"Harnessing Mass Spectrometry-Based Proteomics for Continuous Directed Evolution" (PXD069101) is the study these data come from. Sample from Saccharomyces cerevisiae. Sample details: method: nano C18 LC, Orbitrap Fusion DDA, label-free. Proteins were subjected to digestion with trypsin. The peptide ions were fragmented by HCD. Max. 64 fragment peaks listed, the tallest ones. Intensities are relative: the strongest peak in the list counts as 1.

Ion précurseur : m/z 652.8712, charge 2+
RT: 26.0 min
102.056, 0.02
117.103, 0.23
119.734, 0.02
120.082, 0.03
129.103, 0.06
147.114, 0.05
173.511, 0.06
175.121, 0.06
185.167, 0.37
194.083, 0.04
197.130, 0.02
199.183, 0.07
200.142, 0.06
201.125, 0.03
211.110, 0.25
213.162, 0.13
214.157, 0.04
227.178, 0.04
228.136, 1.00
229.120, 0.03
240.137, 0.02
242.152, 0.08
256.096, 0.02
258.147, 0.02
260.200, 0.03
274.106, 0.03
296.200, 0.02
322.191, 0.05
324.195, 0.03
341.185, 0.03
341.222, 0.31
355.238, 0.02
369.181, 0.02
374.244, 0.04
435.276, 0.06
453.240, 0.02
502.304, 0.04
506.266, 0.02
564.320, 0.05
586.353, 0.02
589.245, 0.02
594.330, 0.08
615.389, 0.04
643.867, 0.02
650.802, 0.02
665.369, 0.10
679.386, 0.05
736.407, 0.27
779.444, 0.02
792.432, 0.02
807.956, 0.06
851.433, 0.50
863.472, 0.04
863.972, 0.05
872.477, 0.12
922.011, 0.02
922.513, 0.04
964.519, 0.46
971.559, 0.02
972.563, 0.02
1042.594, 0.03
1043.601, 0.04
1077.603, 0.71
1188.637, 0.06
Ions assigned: y1 = 175.121; y2 = 322.191; y3 = 435.276; y4 = 564.320; y5 = 665.369; y6 = 736.407; y7 = 851.433; y8 = 964.519; y9 = 1077.603; b2 = 228.136; b3 = 341.222; y10-NH3 = 1188.637; y10-H2O(2+) = 594.330; b2-NH3 = 211.110; b3-NH3 = 324.195; a2 = 200.142; parent-H2O(2+) = 643.867; internal-LL-CO = 199.183; internal-LD-CO = 201.125; internal-QL-CO = 214.157; internal-LL = 227.178; internal-LD = 229.120; internal-QL = 242.152; internal-QLL = 355.238; imm. E = 102.056; imm. F = 120.082
Potential peptides:
#1 VQLLDATEIFR | 99%
Molecular formula: C59H97N15O18
Precursor error: +10.9 ppm
Cleavages seen: 9 of 10
Taxon: Saccharomyces cerevisiae
Order not shown by the fragments: V1-Q2